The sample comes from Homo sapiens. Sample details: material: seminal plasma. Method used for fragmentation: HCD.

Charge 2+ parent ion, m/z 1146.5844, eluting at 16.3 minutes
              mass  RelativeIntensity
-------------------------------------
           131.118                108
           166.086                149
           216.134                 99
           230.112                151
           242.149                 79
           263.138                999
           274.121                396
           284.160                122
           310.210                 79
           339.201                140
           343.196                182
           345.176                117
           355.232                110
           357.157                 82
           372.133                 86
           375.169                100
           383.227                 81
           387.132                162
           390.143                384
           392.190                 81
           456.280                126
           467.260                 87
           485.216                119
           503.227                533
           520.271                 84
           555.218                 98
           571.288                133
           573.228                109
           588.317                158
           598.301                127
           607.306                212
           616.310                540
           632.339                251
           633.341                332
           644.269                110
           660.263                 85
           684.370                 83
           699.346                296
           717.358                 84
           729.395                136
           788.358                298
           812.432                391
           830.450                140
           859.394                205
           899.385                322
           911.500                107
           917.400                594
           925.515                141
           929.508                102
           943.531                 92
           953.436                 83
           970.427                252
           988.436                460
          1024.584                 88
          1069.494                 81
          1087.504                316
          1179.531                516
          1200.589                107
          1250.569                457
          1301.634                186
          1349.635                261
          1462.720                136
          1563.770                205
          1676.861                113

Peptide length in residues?
A total of 20 residues.

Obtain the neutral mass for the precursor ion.
Subtract 1.00728 from the m/z and multiply the result by 2: 2291.154 Da.

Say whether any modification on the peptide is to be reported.
Modified: yes (carbamidomethylation on C2 and carbamidomethylation on C13).

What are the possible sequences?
{"IC(cam)TQLLTLVAPEC(cam)SVSKEPF": "99%"}

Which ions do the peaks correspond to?
166.086: y1, 216.134: internal-SK, 230.112: internal-TQ, 242.149: internal-QL, 263.138: y2, 274.121: b2, 343.196: internal-TQL, 345.176: internal-SKE, 355.232: internal-QLL, 357.157: b3-H2O, 372.133: internal-C(cam)TQ-H2O, 375.169: b3, 387.132: internal-PEC(cam), 390.143: internal-C(cam)TQ, 456.280: internal-TQLL, 485.216: b4-H2O, 503.227: b4, 520.271: y4, 573.228: internal-PEC(cam)SV, 588.317: a5, 598.301: b5-H2O, 607.306: y5, 616.310: b5, 660.263: internal-PEC(cam)SVS, 729.395: b6, 812.432: b7-H2O, 925.515: b8-H2O, 943.531: b8, 953.436: y8, 1024.584: b9-H2O, 1179.531: y10, 1250.569: y11, 1349.635: y12, 1462.720: y13, 1563.770: y14, 1676.861: y15

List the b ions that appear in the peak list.
b2, b3, b4, b5, b6 and b8.

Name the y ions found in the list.
y1, y2, y4, y5, y8, y10, y11, y12, y13, y14 and y15.

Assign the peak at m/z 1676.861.
Assignment for m/z 1676.861: y15, i.e. the last 15 residues (LTLVAPECSVSKEPF), charge 1+.

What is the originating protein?
Mucin-6 (MUC6, Q6W4X9), residues 231 to 250.